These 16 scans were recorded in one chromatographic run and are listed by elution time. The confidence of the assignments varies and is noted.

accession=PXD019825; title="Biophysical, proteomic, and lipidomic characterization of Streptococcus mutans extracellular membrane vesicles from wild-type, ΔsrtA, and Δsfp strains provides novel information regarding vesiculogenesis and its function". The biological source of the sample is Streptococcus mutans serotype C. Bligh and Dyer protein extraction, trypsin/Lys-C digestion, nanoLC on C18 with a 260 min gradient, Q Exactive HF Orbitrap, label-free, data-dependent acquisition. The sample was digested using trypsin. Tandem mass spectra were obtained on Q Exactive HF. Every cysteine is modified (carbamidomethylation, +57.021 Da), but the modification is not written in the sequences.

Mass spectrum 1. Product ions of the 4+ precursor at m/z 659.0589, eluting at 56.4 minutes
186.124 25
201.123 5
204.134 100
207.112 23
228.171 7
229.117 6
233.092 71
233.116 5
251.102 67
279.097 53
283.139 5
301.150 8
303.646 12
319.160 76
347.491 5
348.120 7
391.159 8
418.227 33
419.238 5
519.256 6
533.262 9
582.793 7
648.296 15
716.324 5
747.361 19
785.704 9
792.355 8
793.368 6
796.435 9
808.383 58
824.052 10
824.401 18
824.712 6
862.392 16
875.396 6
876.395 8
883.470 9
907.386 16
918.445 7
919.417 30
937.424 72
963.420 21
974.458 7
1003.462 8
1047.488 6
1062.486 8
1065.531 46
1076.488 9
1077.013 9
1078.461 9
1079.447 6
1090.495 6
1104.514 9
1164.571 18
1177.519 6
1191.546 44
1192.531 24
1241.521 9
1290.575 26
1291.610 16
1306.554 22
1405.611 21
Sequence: YDSTQGRFDGNVEVKEGGFEVN(deam)GK (prob. 90%)
Ion assignments:
186.124 25 y2-H2O
201.123 5 VE-CO internal
204.134 100 y2
207.112 23 unassigned
228.171 7 VK internal
229.117 6 VE internal
233.092 71 unassigned
233.116 5 unassigned
251.102 67 a2
279.097 53 b2
283.139 5 unassigned
301.150 8 y3-H2O
303.646 12 unassigned
319.160 76 y3
347.491 5 unassigned
348.120 7 b3-H2O
391.159 8 EGGF internal
418.227 33 y4
419.238 5 unassigned
519.256 6 unassigned
533.262 9 y10^2+
582.793 7 y11^2+
648.296 15 unassigned
716.324 5 unassigned
747.361 19 unassigned
785.704 9 y22^3+
792.355 8 unassigned
793.368 6 unassigned
796.435 9 unassigned
808.383 58 y8
824.052 10 y23^3+
824.401 18 unassigned
824.712 6 unassigned
862.392 16 unassigned
875.396 6 unassigned
876.395 8 unassigned
883.470 9 unassigned
907.386 16 unassigned
918.445 7 unassigned
919.417 30 y9-H2O
937.424 72 y9
963.420 21 unassigned
974.458 7 unassigned
1003.462 8 unassigned
1047.488 6 unassigned
1062.486 8 unassigned
1065.531 46 y10
1076.488 9 unassigned
1077.013 9 unassigned
1078.461 9 unassigned
1079.447 6 unassigned
1090.495 6 unassigned
1104.514 9 unassigned
1164.571 18 y11
1177.519 6 unassigned
1191.546 44 unassigned
1192.531 24 unassigned
1241.521 9 b11
1290.575 26 unassigned
1291.610 16 unassigned
1306.554 22 unassigned
1405.611 21 unassigned

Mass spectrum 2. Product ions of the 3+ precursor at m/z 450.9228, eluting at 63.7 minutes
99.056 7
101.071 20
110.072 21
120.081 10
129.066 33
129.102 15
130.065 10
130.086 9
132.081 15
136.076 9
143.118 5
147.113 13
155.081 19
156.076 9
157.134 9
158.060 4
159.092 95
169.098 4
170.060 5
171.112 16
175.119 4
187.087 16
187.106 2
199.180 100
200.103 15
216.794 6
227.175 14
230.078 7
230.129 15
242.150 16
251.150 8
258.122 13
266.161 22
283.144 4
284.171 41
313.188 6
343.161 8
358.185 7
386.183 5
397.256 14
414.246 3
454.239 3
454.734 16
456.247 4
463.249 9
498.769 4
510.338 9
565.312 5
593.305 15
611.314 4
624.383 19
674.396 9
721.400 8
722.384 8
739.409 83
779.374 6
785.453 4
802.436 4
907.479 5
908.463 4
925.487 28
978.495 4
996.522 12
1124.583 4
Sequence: IIGAAWN(deam)NLLHK (prob. 90%); or IIGAAWNN(deam)LLHK (prob. 10%)
The peaks do not settle the modification site.
Ion assignments, taking the likeliest candidate:
99.056 7 unassigned
101.071 20 GA-CO internal
110.072 21 imm. H
120.081 10 unassigned
129.066 33 GA internal
129.102 15 y1-H2O
130.065 10 unassigned
130.086 9 y1-NH3
132.081 15 unassigned
136.076 9 unassigned
143.118 5 IG-CO internal
147.113 13 y1
155.081 19 unassigned
156.076 9 unassigned
157.134 9 unassigned
158.060 4 unassigned
159.092 95 imm. W
169.098 4 unassigned
170.060 5 unassigned
171.112 16 IG internal
175.119 4 unassigned
187.087 16 unassigned
187.106 2 unassigned
199.180 100 a2
200.103 15 GAA internal
216.794 6 unassigned
227.175 14 b2
230.078 7 N(deam)N internal
230.129 15 AW-CO internal
242.150 16 IGA internal
251.150 8 LH internal
258.122 13 AW internal
266.161 22 y2-H2O
283.144 4 unassigned
284.171 41 y2
313.188 6 IGAA internal
343.161 8 N(deam)NL internal
358.185 7 unassigned
386.183 5 GAAW internal
397.256 14 y3
414.246 3 unassigned
454.239 3 unassigned
454.734 16 y7-NH3^2+
456.247 4 N(deam)NLL internal
463.249 9 y7^2+
498.769 4 y8^2+
510.338 9 y4
565.312 5 unassigned
593.305 15 unassigned
611.314 4 unassigned
624.383 19 y5
674.396 9 unassigned
721.400 8 unassigned
722.384 8 y6-NH3
739.409 83 y6
779.374 6 unassigned
785.453 4 unassigned
802.436 4 unassigned
907.479 5 unassigned
908.463 4 y7-NH3
925.487 28 y7
978.495 4 unassigned
996.522 12 y8
1124.583 4 y10

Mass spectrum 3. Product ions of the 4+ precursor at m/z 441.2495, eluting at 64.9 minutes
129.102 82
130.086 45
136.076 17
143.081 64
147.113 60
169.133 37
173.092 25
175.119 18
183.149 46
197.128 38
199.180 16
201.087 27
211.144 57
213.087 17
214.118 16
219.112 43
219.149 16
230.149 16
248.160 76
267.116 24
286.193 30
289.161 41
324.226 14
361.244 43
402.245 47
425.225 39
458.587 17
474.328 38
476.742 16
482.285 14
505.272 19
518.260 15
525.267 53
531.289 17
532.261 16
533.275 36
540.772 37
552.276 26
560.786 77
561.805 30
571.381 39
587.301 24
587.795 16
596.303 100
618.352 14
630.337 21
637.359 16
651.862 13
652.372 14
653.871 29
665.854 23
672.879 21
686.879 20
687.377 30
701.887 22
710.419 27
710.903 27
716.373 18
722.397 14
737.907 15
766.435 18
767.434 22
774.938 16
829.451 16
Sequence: unassigned

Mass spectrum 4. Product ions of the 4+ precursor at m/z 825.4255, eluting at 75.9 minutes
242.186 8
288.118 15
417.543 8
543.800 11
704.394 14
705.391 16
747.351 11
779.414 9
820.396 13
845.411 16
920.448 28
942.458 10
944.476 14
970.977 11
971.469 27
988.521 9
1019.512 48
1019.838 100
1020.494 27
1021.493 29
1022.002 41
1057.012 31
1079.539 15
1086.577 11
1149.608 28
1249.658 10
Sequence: IKPSRFEEVVATTSLNRPGASDYTENFIR via the M+1 peak (prob. 90%)
Ion assignments:
242.186 8 b2
288.118 15 unassigned
417.543 8 unassigned
543.800 11 b9^2+
704.394 14 unassigned
705.391 16 unassigned
747.351 11 unassigned
779.414 9 y6
820.396 13 y14^2+
845.411 16 unassigned
920.448 28 y16^2+
942.458 10 y7
944.476 14 unassigned
970.977 11 y17^2+
971.469 27 unassigned
988.521 9 unassigned
1019.512 48 y27^3+
1019.838 100 y27^3+ M+1
1020.494 27 unassigned
1021.493 29 y18^2+
1022.002 41 y18^2+ M+1
1057.012 31 y19^2+
1079.539 15 unassigned
1086.577 11 b9
1149.608 28 unassigned
1249.658 10 unassigned

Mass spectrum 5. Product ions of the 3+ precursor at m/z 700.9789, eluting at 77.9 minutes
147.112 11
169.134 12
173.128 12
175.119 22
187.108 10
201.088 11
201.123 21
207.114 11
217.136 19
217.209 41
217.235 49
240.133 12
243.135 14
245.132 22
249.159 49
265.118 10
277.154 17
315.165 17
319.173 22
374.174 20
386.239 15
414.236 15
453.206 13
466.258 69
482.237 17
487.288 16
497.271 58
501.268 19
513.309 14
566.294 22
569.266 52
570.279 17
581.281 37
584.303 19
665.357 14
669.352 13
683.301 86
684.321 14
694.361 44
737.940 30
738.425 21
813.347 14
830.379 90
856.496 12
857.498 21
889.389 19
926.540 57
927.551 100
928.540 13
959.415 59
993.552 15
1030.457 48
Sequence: YLEEN(deam)GVTYAEFNSYGSR via the M+1 peak (prob. 90%)
Ion assignments:
147.112 11 unassigned
169.134 12 unassigned
173.128 12 unassigned
175.119 22 y1
187.108 10 unassigned
201.088 11 unassigned
201.123 21 unassigned
207.114 11 unassigned
217.136 19 unassigned
217.209 41 unassigned
217.235 49 unassigned
240.133 12 unassigned
243.135 14 unassigned
245.132 22 unassigned
249.159 49 a2
265.118 10 unassigned
277.154 17 b2
315.165 17 unassigned
319.173 22 y3
374.174 20 unassigned
386.239 15 unassigned
414.236 15 unassigned
453.206 13 unassigned
466.258 69 unassigned
482.237 17 y4
487.288 16 unassigned
497.271 58 unassigned
501.268 19 unassigned
513.309 14 unassigned
566.294 22 unassigned
569.266 52 y5
570.279 17 unassigned
581.281 37 unassigned
584.303 19 unassigned
665.357 14 unassigned
669.352 13 unassigned
683.301 86 y6
684.321 14 unassigned
694.361 44 unassigned
737.940 30 unassigned
738.425 21 unassigned
813.347 14 y7-NH3
830.379 90 y7
856.496 12 unassigned
857.498 21 unassigned
889.389 19 b8-H2O
926.540 57 unassigned
927.551 100 unassigned
928.540 13 unassigned
959.415 59 y8
993.552 15 unassigned
1030.457 48 y9

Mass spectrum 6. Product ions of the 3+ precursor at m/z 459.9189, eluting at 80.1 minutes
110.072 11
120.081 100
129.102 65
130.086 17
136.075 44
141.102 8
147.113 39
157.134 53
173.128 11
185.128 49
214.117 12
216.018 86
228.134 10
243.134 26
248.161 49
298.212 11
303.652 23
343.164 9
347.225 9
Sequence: IALEFDNLNVTK via the M+1 peak (prob. 85%)
Ion assignments:
110.072 11 unassigned
120.081 100 imm. F
129.102 65 y1-H2O
130.086 17 y1-NH3
136.075 44 unassigned
141.102 8 unassigned
147.113 39 y1
157.134 53 a2
173.128 11 unassigned
185.128 49 b2
214.117 12 NV internal
216.018 86 unassigned
228.134 10 NL internal
243.134 26 LE internal
248.161 49 y2
298.212 11 b3
303.652 23 unassigned
343.164 9 unassigned
347.225 9 y3

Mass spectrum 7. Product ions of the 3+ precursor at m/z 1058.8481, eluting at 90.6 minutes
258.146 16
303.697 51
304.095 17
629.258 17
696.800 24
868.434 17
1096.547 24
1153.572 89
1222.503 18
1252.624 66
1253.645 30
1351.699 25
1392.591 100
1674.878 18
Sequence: AVAEAGYREDSENPAYVVVGLDTNLTYEK via the M+1 peak (prob. 60%)
Ion assignments:
258.146 16 y2-H2O
303.697 51 unassigned
304.095 17 unassigned
629.258 17 unassigned
696.800 24 b13^2+
868.434 17 y7
1096.547 24 y9
1153.572 89 y10
1222.503 18 unassigned
1252.624 66 y11
1253.645 30 unassigned
1351.699 25 y12
1392.591 100 b13
1674.878 18 unassigned

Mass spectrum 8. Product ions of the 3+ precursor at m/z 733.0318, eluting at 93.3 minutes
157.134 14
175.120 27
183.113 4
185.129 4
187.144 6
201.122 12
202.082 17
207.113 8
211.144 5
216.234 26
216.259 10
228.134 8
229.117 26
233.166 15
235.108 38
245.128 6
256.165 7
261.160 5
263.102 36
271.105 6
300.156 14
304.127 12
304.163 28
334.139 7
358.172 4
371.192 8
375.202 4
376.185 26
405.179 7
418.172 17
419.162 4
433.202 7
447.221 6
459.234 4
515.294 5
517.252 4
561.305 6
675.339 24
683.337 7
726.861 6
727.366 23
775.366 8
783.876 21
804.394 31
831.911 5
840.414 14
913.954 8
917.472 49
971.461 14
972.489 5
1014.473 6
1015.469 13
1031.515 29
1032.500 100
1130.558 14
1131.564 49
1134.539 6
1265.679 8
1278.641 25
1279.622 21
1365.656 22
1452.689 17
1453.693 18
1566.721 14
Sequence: AAIDFLNSSFVN(deam)LENKEER (prob. 99%)
Ion assignments:
157.134 14 AI-CO internal
175.120 27 y1
183.113 4 unassigned
185.129 4 AI internal
187.144 6 unassigned
201.122 12 ID-CO internal
202.082 17 NS internal
207.113 8 SF-CO internal
211.144 5 unassigned
216.234 26 unassigned
216.259 10 unassigned
228.134 8 LN internal
229.117 26 ID internal
233.166 15 FL-CO internal
235.108 38 SF internal
245.128 6 unassigned
256.165 7 b3
261.160 5 FL internal
263.102 36 DF internal
271.105 6 unassigned
300.156 14 AID internal
304.127 12 unassigned
304.163 28 y2
334.139 7 unassigned
358.172 4 unassigned
371.192 8 b4
375.202 4 FLN internal
376.185 26 IDF internal
405.179 7 unassigned
418.172 17 unassigned
419.162 4 unassigned
433.202 7 y3
447.221 6 AIDF internal
459.234 4 y7^2+
515.294 5 unassigned
517.252 4 unassigned
561.305 6 y4
675.339 24 y5
683.337 7 y11^2+
726.861 6 y12^2+
727.366 23 precursor-NH3^3+
775.366 8 y13-NH3^2+
783.876 21 y13^2+
804.394 31 y6
831.911 5 y14-NH3^2+
840.414 14 y14^2+
913.954 8 y15^2+
917.472 49 y7
971.461 14 y16^2+
972.489 5 unassigned
1014.473 6 y8-H2O
1015.469 13 y8-NH3
1031.515 29 unassigned
1032.500 100 y8
1130.558 14 unassigned
1131.564 49 y9
1134.539 6 unassigned
1265.679 8 unassigned
1278.641 25 y10
1279.622 21 unassigned
1365.656 22 y11
1452.689 17 y12
1453.693 18 y12 M+1
1566.721 14 y13

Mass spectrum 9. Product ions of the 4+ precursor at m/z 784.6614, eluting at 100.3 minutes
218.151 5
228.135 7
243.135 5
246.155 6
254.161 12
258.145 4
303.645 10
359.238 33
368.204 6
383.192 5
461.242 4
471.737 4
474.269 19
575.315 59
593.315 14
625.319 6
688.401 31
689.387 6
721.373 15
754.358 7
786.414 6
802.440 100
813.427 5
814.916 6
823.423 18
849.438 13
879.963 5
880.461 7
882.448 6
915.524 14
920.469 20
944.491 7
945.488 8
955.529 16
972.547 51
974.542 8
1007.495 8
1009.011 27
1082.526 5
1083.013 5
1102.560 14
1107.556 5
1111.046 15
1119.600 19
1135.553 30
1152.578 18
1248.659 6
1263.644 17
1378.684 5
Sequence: RPGGPQQQASQKPN(deam)GLLEEFGINLTDIAR (prob. 90%)
Ion assignments:
218.151 5 unassigned
228.135 7 IN internal
243.135 5 LE internal
246.155 6 y2
254.161 12 b2
258.145 4 unassigned
303.645 10 unassigned
359.238 33 y3
368.204 6 b4
383.192 5 PN(deam)GL internal
461.242 4 unassigned
471.737 4 unassigned
474.269 19 y4
575.315 59 y5
593.315 14 b6
625.319 6 PN(deam)GLLE internal
688.401 31 y6
689.387 6 unassigned
721.373 15 b7
754.358 7 unassigned
786.414 6 unassigned
802.440 100 y7
813.427 5 unassigned
814.916 6 b16-NH3^2+
823.423 18 b16^2+
849.438 13 b8
879.963 5 b17^2+
880.461 7 b17^2+ M+1
882.448 6 unassigned
915.524 14 y8
920.469 20 b9
944.491 7 b18^2+
945.488 8 unassigned
955.529 16 y9-NH3
972.547 51 y9
974.542 8 unassigned
1007.495 8 b10
1009.011 27 b19^2+
1082.526 5 b20^2+
1083.013 5 unassigned
1102.560 14 unassigned
1107.556 5 unassigned
1111.046 15 b21^2+
1119.600 19 y10
1135.553 30 b11
1152.578 18 unassigned
1248.659 6 y11
1263.644 17 b12
1378.684 5 unassigned

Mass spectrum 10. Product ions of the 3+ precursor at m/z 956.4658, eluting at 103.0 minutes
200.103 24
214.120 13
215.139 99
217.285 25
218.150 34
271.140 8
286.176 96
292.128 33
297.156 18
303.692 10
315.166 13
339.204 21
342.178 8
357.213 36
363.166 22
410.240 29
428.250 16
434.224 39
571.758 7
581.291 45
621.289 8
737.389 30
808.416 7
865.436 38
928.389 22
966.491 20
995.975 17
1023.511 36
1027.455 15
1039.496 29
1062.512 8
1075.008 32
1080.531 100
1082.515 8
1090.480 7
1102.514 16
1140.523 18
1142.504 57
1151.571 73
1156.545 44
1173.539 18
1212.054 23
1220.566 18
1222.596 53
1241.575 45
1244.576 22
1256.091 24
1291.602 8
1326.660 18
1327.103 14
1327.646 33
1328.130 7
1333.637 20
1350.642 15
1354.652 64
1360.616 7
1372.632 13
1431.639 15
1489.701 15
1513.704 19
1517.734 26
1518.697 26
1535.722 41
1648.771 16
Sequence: TIAAAQYASGADVIYQAAGGTGAGVFSEAK with a sodium ion in place of a proton (+21.982 Da) (unlocalised) (prob. 90%)
Ion assignments:
200.103 24 AQ internal
214.120 13 AAA internal
215.139 99 b2
217.285 25 unassigned
218.150 34 y2
271.140 8 AAQ internal
286.176 96 b3
292.128 33 QY internal
297.156 18 unassigned
303.692 10 unassigned
315.166 13 unassigned
339.204 21 b4-H2O
342.178 8 AAAQ internal
357.213 36 b4
363.166 22 AQY internal
410.240 29 b5-H2O
428.250 16 b5
434.224 39 y4
571.758 7 unassigned
581.291 45 y5
621.289 8 unassigned
737.389 30 y7
808.416 7 y8
865.436 38 y9
928.389 22 unassigned
966.491 20 y10
995.975 17 y21^2+
1023.511 36 y11
1027.455 15 unassigned
1039.496 29 y22^2+
1062.512 8 y12-H2O
1075.008 32 y23^2+
1080.531 100 y12
1082.515 8 unassigned
1090.480 7 unassigned
1102.514 16 unassigned
1140.523 18 unassigned
1142.504 57 b12
1151.571 73 y13
1156.545 44 y24^2+
1173.539 18 unassigned
1212.054 23 y25-NH3^2+
1220.566 18 y25^2+
1222.596 53 y14
1241.575 45 b13
1244.576 22 unassigned
1256.091 24 y26^2+
1291.602 8 y27^2+
1326.660 18 a14
1327.103 14 y28^2+
1327.646 33 unassigned
1328.130 7 unassigned
1333.637 20 y15-NH3
1350.642 15 y15
1354.652 64 b14
1360.616 7 unassigned
1372.632 13 unassigned
1431.639 15 unassigned
1489.701 15 unassigned
1513.704 19 y16
1517.734 26 b15
1518.697 26 unassigned
1535.722 41 unassigned
1648.771 16 unassigned

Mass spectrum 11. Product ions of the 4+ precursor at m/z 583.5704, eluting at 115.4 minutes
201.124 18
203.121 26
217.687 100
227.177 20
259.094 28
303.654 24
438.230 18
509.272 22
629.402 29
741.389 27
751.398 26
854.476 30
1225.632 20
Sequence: VLRDEQLLEELIQLEAYQK via the M+1 peak (prob. 90%)
Ion assignments:
201.124 18 unassigned
203.121 26 unassigned
217.687 100 unassigned
227.177 20 unassigned
259.094 28 unassigned
303.654 24 unassigned
438.230 18 y3
509.272 22 y4
629.402 29 unassigned
741.389 27 b6
751.398 26 y6
854.476 30 b7
1225.632 20 b10

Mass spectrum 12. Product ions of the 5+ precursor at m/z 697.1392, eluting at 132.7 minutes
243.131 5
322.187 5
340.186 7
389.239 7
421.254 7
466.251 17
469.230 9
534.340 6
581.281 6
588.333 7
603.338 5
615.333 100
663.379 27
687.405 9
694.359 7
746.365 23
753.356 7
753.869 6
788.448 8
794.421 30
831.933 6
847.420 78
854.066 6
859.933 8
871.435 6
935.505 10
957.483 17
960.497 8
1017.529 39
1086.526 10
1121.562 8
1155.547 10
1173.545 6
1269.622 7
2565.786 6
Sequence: VLHALEMYESLQASIEEGDSNFGITMPEIEK via the M+1 peak (prob. 85%)
Ion assignments:
243.131 5 LE internal
322.187 5 LHA internal
340.186 7 PEI internal
389.239 7 y3
421.254 7 b4
466.251 17 unassigned
469.230 9 PEIE internal
534.340 6 b5
581.281 6 unassigned
588.333 7 unassigned
603.338 5 unassigned
615.333 100 y5
663.379 27 b6
687.405 9 unassigned
694.359 7 unassigned
746.365 23 y6
753.356 7 unassigned
753.869 6 unassigned
788.448 8 unassigned
794.421 30 b7
831.933 6 unassigned
847.420 78 y7
854.066 6 unassigned
859.933 8 unassigned
871.435 6 unassigned
935.505 10 unassigned
957.483 17 b8
960.497 8 y8
1017.529 39 y9
1086.526 10 b9
1121.562 8 unassigned
1155.547 10 b10-H2O
1173.545 6 b10
1269.622 7 unassigned
2565.786 6 unassigned

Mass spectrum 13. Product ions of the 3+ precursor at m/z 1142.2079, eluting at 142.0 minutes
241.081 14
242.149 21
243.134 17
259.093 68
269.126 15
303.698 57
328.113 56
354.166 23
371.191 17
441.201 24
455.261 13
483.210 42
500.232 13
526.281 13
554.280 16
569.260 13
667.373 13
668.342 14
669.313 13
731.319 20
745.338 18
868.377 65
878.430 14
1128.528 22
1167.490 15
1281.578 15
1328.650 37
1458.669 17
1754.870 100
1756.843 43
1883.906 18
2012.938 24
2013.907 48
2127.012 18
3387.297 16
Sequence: QLEEMNPDDLLIEEPSLESLFLHYYEEK via the M+1 peak (prob. 85%); or QLEEMN(deam)PDDLLIEEPSLESLFLHYYEEK (prob. 5%)
The 1 Da shift has two readings: isotope or deamidation.
Ion assignments, taking the likeliest candidate:
241.081 14 EE-H2O internal
242.149 21 b2
243.134 17 LE internal
259.093 68 EE internal
269.126 15 unassigned
303.698 57 unassigned
328.113 56 PDD internal
354.166 23 b3-NH3
371.191 17 b3
441.201 24 unassigned
455.261 13 unassigned
483.210 42 b4-NH3
500.232 13 b4
526.281 13 unassigned
554.280 16 PDDLL internal
569.260 13 unassigned
667.373 13 unassigned
668.342 14 unassigned
669.313 13 unassigned
731.319 20 y5
745.338 18 unassigned
868.377 65 y6
878.430 14 unassigned
1128.528 22 y8
1167.490 15 b10-H2O
1281.578 15 b11-NH3
1328.650 37 y10
1458.669 17 unassigned
1754.870 100 y14
1756.843 43 unassigned
1883.906 18 y15
2012.938 24 y16
2013.907 48 unassigned
2127.012 18 unassigned
3387.297 16 unassigned

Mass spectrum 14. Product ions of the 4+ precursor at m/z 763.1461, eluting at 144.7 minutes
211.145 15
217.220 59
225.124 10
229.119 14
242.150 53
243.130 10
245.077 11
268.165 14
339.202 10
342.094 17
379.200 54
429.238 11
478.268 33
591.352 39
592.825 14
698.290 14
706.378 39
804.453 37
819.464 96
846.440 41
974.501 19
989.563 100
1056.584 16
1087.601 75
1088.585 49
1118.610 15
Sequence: LQAN(deam)AHPIQLPIGAEDDFEGIIDLVTMK (prob. 75%); or LQANAHPIQ(deam)LPIGAEDDFEGIIDLVTMK (prob. 5%)
The peaks do not settle the modification site.
Ion assignments, taking the likeliest candidate:
211.145 15 PI internal
217.220 59 unassigned
225.124 10 b2-NH3
229.119 14 ID internal
242.150 53 b2
243.130 10 unassigned
245.077 11 ED internal
268.165 14 PIG internal
339.202 10 PIQ internal
342.094 17 unassigned
379.200 54 y3
429.238 11 unassigned
478.268 33 y4
591.352 39 y5
592.825 14 b11^2+
698.290 14 unassigned
706.378 39 y6
804.453 37 unassigned
819.464 96 y7
846.440 41 b8
974.501 19 b9
989.563 100 y9
1056.584 16 unassigned
1087.601 75 unassigned
1088.585 49 unassigned
1118.610 15 y10

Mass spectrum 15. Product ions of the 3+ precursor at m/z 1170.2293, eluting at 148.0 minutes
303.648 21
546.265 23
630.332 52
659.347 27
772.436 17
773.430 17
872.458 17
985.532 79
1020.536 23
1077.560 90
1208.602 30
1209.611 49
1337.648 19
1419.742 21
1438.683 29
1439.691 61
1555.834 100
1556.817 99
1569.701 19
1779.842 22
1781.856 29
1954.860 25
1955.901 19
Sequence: ETGEIKTQEVFFGDFPLMTEMGTFIINGAER via the M+1 peak (prob. 80%); or ETGEIKTQ(deam)EVFFGDFPLMTEMGTFIINGAER (prob. 5%)
The 1 Da shift has two readings: isotope or deamidation.
Ion assignments, taking the likeliest candidate:
303.648 21 unassigned
546.265 23 y5
630.332 52 unassigned
659.347 27 y6
772.436 17 y7
773.430 17 unassigned
872.458 17 unassigned
985.532 79 unassigned
1020.536 23 y9
1077.560 90 y10
1208.602 30 y11
1209.611 49 y11 M+1
1337.648 19 y12
1419.742 21 unassigned
1438.683 29 y13
1439.691 61 y13 M+1
1555.834 100 unassigned
1556.817 99 unassigned
1569.701 19 y14
1779.842 22 y16
1781.856 29 unassigned
1954.860 25 unassigned
1955.901 19 unassigned

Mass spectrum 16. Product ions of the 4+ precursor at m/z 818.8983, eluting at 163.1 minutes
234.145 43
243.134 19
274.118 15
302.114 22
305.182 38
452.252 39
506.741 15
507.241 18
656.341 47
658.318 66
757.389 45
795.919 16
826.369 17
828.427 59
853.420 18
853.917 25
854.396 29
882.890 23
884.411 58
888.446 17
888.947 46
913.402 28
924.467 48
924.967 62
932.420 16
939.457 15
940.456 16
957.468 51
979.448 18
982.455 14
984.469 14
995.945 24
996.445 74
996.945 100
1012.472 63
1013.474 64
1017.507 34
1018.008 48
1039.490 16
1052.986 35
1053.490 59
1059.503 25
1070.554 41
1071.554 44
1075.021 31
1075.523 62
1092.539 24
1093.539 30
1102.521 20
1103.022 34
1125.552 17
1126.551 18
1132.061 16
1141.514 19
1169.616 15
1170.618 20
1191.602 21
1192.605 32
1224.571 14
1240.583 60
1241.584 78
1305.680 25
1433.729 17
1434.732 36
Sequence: VSAERDPEQIDWAADGVEIVLEATGFFASK and a sodium ion in place of a proton (+21.982 Da), position not fixed by the fragments (prob. 90%)
Ion assignments:
234.145 43 y2
243.134 19 unassigned
274.118 15 unassigned
302.114 22 unassigned
305.182 38 y3
452.252 39 y4
506.741 15 b9^2+
507.241 18 b9^2+ M+1
656.341 47 y6
658.318 66 b6
757.389 45 y7
795.919 16 unassigned
826.369 17 unassigned
828.427 59 y8
853.420 18 unassigned
853.917 25 unassigned
854.396 29 unassigned
882.890 23 unassigned
884.411 58 b8
888.446 17 y17^2+
888.947 46 unassigned
913.402 28 unassigned
924.467 48 unassigned
924.967 62 unassigned
932.420 16 unassigned
939.457 15 unassigned
940.456 16 unassigned
957.468 51 unassigned
979.448 18 y9
982.455 14 unassigned
984.469 14 unassigned
995.945 24 unassigned
996.445 74 unassigned
996.945 100 unassigned
1012.472 63 b9
1013.474 64 b9 M+1
1017.507 34 unassigned
1018.008 48 unassigned
1039.490 16 unassigned
1052.986 35 unassigned
1053.490 59 unassigned
1059.503 25 unassigned
1070.554 41 unassigned
1071.554 44 unassigned
1075.021 31 unassigned
1075.523 62 unassigned
1092.539 24 y10
1093.539 30 y10 M+1
1102.521 20 unassigned
1103.022 34 unassigned
1125.552 17 b10
1126.551 18 b10 M+1
1132.061 16 unassigned
1141.514 19 unassigned
1169.616 15 unassigned
1170.618 20 unassigned
1191.602 21 y11
1192.605 32 unassigned
1224.571 14 unassigned
1240.583 60 b11
1241.584 78 b11 M+1
1305.680 25 unassigned
1433.729 17 y13
1434.732 36 unassigned